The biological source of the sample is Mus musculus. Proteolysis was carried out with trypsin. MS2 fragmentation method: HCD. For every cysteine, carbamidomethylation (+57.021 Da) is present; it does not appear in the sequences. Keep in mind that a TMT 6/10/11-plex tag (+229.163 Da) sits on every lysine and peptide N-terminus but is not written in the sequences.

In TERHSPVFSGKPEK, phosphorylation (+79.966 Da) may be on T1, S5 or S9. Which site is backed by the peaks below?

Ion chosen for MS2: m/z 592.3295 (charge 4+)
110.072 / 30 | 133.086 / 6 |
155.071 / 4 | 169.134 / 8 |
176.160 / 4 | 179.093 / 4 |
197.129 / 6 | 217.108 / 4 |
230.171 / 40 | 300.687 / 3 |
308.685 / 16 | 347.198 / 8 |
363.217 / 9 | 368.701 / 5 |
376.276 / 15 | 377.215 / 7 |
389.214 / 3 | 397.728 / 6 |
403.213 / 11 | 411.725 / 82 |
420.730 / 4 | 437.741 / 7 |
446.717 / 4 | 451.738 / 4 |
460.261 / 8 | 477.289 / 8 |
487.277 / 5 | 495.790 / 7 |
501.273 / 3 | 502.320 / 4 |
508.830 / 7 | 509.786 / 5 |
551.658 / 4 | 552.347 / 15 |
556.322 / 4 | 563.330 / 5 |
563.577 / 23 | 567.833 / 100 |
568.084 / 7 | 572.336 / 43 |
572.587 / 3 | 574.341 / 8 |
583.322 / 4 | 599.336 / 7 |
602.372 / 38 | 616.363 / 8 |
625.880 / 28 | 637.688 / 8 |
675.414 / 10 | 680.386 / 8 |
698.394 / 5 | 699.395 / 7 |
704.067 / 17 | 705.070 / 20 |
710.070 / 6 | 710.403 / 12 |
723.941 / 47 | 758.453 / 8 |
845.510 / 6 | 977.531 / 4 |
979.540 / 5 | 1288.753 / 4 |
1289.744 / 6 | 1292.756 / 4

With the modification on S5 there is a fit to b3 2+ at 308.685, b2 at 460.261 and b3 at 616.363; with it on T1 there is not. The observation of y6 2+ at 552.347, y7 2+ at 625.880 and y9 2+ at 723.941 is consistent with S5 and inconsistent with S9. Modification site S5, peptide TERHS(ph)PVFSGKPEK.

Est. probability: 99%
Assignments: 376.276 is y1, 602.372 is y3, 508.830 is y5 2+, 552.347 is y6 2+, 625.880 is y7 2+, 675.414 is y8 2+, 723.941 is y9 2+, 460.261 is b2, 616.363 is b3, 308.685 is b3 2+, 377.215 is b4 2+, 758.453 is y10-H3PO4 2+, 599.336 is b3-NH3, 368.701 is b4-NH3 2+, 411.725 is b5-H3PO4 2+, 509.786 is b7-H3PO4 2+, 583.322 is b8-H3PO4 2+, 567.833 is precursor-H3PO4 4+, 169.134 is int PV-CO, 197.129 is int PV, 502.320 is int SGK, 845.510 is int PVFSGK, 110.072 is immonium H, 230.171 is cleaved tag, 568.084 is precursor-H3PO4 4+ isotope